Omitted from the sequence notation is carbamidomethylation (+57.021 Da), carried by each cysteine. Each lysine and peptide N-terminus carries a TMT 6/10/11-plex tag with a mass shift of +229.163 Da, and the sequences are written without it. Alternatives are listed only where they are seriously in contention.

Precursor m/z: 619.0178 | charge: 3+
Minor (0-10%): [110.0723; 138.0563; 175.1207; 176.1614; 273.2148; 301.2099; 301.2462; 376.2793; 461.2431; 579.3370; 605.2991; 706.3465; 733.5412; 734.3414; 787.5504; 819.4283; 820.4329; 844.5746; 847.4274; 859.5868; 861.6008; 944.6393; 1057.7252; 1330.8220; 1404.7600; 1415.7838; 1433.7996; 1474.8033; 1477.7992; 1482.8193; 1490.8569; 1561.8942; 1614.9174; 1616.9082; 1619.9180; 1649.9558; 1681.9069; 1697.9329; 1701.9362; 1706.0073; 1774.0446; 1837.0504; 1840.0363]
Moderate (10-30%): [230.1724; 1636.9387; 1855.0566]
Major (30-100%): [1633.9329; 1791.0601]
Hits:
  ACGSEIM(+15.99)QKK 90%
Mods: oxidation on M7
Elemental formula: C70[13C]12H142N17[15N]3O23S2
Precursor mass error: +0.2 ppm
Bond coverage: 8 of 9
Species: Homo sapiens
Measured neutral mass: 1854.032 Da
Stretches of unproven order: G3-S4
Fragment assignments:
  376.2793 y1
  733.5412 y2
  861.6008 y3
  301.2099 b1
  461.2431 b2
  605.2991 b4
  734.3414 b5
  847.4274 b6
  844.5746 y3-NH3
  944.6393 y4-CH4SO
  1057.7252 y5-CH4SO
  1330.8220 y8-CH4SO
  1490.8569 y9-CH4SO
  1415.7838 b9-CH4SO
  273.2148 a1
  706.3465 a5
  819.4283 a6
  1855.0566 p
  230.1724 cleaved tag

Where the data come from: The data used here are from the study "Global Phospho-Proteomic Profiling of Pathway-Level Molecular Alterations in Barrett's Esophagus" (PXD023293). Taxon: Homo sapiens. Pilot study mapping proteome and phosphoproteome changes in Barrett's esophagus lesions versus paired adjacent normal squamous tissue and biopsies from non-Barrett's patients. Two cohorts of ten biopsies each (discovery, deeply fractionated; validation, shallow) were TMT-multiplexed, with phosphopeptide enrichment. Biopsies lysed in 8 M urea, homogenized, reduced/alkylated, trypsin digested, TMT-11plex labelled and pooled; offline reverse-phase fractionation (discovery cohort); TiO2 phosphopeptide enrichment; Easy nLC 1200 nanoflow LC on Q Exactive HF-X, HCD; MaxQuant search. The protease used was trypsin. Instrument | Q Exactive HF-X. Peaks come from MaxQuant's processed lists, in which most multiply charged fragments are given as 1+.